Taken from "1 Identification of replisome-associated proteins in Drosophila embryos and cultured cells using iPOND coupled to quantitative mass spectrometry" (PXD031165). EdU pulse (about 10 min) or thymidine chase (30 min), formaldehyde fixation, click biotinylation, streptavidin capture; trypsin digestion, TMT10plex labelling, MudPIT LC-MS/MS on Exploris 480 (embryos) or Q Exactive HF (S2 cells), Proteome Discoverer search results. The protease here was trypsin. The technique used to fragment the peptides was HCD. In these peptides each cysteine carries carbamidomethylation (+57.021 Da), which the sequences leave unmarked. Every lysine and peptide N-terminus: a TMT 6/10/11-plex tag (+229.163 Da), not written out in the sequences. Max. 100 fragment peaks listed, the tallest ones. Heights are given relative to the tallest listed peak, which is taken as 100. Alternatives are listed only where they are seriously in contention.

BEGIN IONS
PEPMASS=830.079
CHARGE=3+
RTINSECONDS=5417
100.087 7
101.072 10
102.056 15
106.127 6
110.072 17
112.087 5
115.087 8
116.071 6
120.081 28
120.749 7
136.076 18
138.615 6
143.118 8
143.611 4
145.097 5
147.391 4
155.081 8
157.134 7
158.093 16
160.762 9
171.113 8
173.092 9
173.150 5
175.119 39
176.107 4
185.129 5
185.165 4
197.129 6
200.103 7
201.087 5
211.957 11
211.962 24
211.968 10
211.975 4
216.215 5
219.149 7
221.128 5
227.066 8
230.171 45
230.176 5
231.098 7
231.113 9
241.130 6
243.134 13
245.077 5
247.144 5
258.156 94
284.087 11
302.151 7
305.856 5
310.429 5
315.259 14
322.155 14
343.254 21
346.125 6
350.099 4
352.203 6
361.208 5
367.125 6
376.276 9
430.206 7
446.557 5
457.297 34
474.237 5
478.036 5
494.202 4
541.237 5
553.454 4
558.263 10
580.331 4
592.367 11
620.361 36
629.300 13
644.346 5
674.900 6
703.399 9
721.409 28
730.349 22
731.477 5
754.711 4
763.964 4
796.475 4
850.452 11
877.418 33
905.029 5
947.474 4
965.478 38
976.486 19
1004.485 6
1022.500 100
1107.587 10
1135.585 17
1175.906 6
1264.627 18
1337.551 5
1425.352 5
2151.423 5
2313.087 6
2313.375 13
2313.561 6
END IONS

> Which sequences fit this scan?
  LNYTEDGLEAIVFTAQGDM(ox)R, probability 0.99

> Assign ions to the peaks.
{"y1": 175.119, "y2": 322.155, "y4": 494.202, "b1": 343.254, "b2": 457.297, "b3": 620.361, "b4": 721.409, "b5": 850.452, "b6": 965.478, "b7": 1022.500, "b8": 1135.585, "b9": 1264.627, "y1-17": 158.093, "y2-64": 258.156, "y4-64": 430.206, "y5-64": 558.263, "y6-64": 629.300, "y7-64": 730.349, "y8-64": 877.418, "y9-64": 976.486, "b4-18": 703.399, "b6-18": 947.474, "b7-18": 1004.485, "a1": 315.259, "a3": 592.367, "a8": 1107.587, "int(TED)": 346.125, "immonium Q": 101.072, "immonium E": 102.056, "immonium R-17": 112.087, "immonium F": 120.081, "immonium Y": 136.076, "intact tag": 230.171}

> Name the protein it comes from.
Replication factor C subunit 2 (RfC4, P53034), residues 191 to 210.

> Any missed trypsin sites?
No.

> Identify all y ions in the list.
y1, y2 and y4.